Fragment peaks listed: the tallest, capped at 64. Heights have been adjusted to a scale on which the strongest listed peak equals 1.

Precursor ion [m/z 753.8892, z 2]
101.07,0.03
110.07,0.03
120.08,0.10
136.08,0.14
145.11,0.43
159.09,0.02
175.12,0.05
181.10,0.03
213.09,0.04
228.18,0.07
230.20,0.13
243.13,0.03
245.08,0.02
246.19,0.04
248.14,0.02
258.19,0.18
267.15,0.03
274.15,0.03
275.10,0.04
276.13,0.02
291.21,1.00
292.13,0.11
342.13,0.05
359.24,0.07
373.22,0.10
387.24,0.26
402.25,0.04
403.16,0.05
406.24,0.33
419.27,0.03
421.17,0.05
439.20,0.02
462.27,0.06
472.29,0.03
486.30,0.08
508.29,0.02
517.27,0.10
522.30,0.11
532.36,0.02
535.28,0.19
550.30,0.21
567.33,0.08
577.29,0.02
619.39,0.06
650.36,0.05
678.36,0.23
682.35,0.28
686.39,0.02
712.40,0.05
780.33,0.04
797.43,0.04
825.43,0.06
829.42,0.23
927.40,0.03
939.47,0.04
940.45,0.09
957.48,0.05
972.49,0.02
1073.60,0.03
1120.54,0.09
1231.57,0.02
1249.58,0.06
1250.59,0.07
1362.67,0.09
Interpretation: (+144.10)-IEYQFFEDK(+144.10) (99%)
PTMs: an iTRAQ 4-plex tag on the N-terminus and an iTRAQ 4-plex tag on K9
Theoretical neutral mass: 1505.7646 Da
Precursor error: -0.5 ppm
Protein match: UDP-glucose:glycoprotein glucosyltransferase 1 (Uggt1, Q6P5E4)
Protein's organism: Mus musculus
Residues the ladder does not order: none
Ion assignments: 101.07 = Imm-Q, 120.08 = Imm-F, 136.08 = Imm-Y, 145.11 = whole tag, 230.20 = a1, 245.08 = internal ED, 248.14 = internal QF-CO, 258.19 = b1, 276.13 = internal QF, 291.21 = y1, 292.13 = internal YQ, 359.24 = a2, 387.24 = b2, 403.16 = internal EYQ-H2O, 406.24 = y2, 421.17 = internal EYQ, 439.20 = internal YQF, 517.27 = y3-H2O, 522.30 = a3, 535.28 = y3, 550.30 = b3, 650.36 = a4, 678.36 = b4, 682.35 = y4, 797.43 = a5, 825.43 = b5, 829.42 = y5, 939.47 = y6-H2O, 940.45 = y6-NH3, 957.48 = y6, 972.49 = b6, 1120.54 = y7, 1231.57 = y8-H2O, 1249.58 = y8, 1250.59 = y8 iso1

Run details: The sample was taken from Mus musculus. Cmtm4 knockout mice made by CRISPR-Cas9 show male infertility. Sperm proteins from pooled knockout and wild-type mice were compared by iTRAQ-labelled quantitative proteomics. Conditions of this sample: material: sperm; itraq mix: Cmtm4 knockout and wild type. Proteolysis was carried out with trypsin. Data acquired on Q Exactive.